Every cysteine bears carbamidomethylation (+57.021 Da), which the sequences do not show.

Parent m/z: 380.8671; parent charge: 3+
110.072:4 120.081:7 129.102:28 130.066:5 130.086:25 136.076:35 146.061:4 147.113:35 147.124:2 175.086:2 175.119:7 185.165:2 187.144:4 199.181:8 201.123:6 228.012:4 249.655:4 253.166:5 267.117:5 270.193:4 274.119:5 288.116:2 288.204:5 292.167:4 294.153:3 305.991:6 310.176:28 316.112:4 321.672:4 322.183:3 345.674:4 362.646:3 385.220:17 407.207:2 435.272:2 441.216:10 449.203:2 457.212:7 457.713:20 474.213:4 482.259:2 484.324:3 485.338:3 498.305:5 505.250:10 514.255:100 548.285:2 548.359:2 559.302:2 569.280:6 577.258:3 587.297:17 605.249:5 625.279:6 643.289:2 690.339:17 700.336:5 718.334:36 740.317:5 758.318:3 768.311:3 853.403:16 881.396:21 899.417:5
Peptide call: ILRDWM[Oxidation]YK - 99%
Modifications: oxidation on M6; Chemical formula: C53H81N13O13S; Theoretical neutral mass: 1139.5798 Da; Share of listed intensity explained: 58%; Residues the ladder does not order: none
Assignments:
y1-H2O 129.102
y1-NH3 130.086
imm. Y 136.076
y1 147.113
a2 199.181
b4^2+ 249.655
internal LR 270.193
y2-H2O 292.167
y2 310.176
internal LRD 385.220
b6-H2O^2+ 407.207
y6-NH3^2+ 449.203
y3 457.212
y6^2+ 457.713
y7-CH4SO^2+ 482.259
b4 498.305
y7-H2O^2+ 505.250
y7^2+ 514.255
internal RDWM[Oxidation] 605.249
y4-H2O 625.279
y4 643.289
y5 758.318

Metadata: Sample: Homo sapiens. Protein digestion was performed with trypsin. Fragmentation | HCD.